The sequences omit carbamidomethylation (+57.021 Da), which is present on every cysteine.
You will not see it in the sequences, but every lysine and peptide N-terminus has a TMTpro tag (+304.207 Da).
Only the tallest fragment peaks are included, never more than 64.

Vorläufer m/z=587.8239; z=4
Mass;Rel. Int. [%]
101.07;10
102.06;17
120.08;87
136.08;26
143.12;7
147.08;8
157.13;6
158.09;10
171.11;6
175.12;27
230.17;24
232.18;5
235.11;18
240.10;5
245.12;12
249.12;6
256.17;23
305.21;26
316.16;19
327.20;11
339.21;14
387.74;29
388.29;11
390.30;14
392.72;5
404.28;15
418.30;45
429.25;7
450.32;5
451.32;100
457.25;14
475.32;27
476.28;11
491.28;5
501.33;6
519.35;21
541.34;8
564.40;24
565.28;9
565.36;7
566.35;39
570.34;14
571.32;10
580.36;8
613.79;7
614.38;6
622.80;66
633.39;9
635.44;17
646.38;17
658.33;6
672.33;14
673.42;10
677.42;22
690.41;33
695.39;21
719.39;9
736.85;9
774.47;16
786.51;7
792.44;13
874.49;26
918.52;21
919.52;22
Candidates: {"VHGWETDDVEQIAIK": 0.99}
Chemical formula: C93[13C]14H168N22[15N]4O32
Share of listed intensity explained: 30%
Observed mass: 2347.266 Da
Fragment annotation: y1 (451.32), y2 (564.40), y3 (635.44), b1 (404.28), b2 (541.34), b4++ (392.72), b5++ (457.25), b7++ (565.28), b8++ (622.80), b9++ (672.33), b10++ (736.85), b8-H2O++ (613.79), imm(Q) (101.07), imm(E) (102.06), cleaved tag (305.21)

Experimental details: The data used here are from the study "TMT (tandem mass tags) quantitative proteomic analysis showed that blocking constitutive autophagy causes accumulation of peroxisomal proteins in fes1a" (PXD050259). The sample is from Arabidopsis thaliana. Nine-day-old seedlings were lysed in SDT buffer, digested with trypsin by FASP, and 100 µg peptides per sample were TMT-labelled. The pooled peptides were fractionated and analysed by LC-MS/MS on a Q Exactive HF. Enzymatic digestion was performed using trypsin. The measurements used Q Exactive HF as the mass spectrometer and HCD for fragmentation.